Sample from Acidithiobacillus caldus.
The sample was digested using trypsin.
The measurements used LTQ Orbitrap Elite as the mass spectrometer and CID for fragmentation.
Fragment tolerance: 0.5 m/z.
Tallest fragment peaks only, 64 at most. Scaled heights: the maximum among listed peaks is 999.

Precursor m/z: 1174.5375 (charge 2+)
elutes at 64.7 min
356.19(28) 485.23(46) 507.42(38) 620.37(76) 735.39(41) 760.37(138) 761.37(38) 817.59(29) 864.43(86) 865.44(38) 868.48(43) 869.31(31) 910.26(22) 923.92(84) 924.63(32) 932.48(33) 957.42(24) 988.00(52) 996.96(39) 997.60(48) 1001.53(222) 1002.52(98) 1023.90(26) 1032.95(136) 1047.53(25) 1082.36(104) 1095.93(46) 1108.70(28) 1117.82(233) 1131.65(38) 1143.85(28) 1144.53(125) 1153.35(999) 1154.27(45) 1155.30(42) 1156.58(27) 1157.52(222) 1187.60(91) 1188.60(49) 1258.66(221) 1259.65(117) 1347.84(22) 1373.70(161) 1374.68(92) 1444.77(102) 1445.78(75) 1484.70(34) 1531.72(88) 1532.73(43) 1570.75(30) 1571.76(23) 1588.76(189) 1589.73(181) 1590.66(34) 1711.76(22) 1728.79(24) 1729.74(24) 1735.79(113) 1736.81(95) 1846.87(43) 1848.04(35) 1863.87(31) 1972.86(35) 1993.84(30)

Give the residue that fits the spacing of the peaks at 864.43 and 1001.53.
Subtraction gives 137.10, which matches the residue mass of histidine (H) (137.06).

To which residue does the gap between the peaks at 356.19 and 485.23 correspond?
The difference is 129.04, which corresponds to glutamate (E), residue mass 129.04.

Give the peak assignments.
y5 507.42, y6 620.37, y7 735.39, y8 864.43, y9 1001.53, y10 1187.60, y11 1258.66, y12 1373.70, y13 1444.77, y14 1531.72, y15 1588.76, y16 1735.79, y16++ 868.48, y17 1863.87, y17++ 932.48, y18++ 996.96, y19++ 1032.95, y20++ 1082.36, y21++ 1117.82, b4 356.19, b5 485.23, b7 760.37, b8 817.59, b14 1484.70, b16 1728.79, b18 1972.86, y15-H2O 1570.75, y17-NH3 1846.87, y18-H2O++ 988.00, b10-H2O 957.42, b12-NH3 1144.53, b16-NH3 1711.76, b7 isotope 761.37, y8 isotope 865.44, y9 isotope 1002.52, y10 isotope 1188.60, y11 isotope 1259.65, y12 isotope 1374.68, y13 isotope 1445.78, y14 isotope 1532.73, y15 isotope 1589.73, b16 isotope 1729.74, y16 isotope 1736.81, y17-NH3 isotope 1848.04

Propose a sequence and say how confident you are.
[Carbamyl]-AAVAEQFGSADAWHEDLMSAAK (85%); or anything else (15%)

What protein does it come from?
superoxide dismutase (BAE27_00465, A0A1E7YR88), residues 96 to 117 (other genes whose proteins hold it: 1).

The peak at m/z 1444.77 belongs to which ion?
m/z 1444.77: y13, the last 13 residues (ADAWHEDLMSAAK), charge 1+.

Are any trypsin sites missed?
The peptide contains none.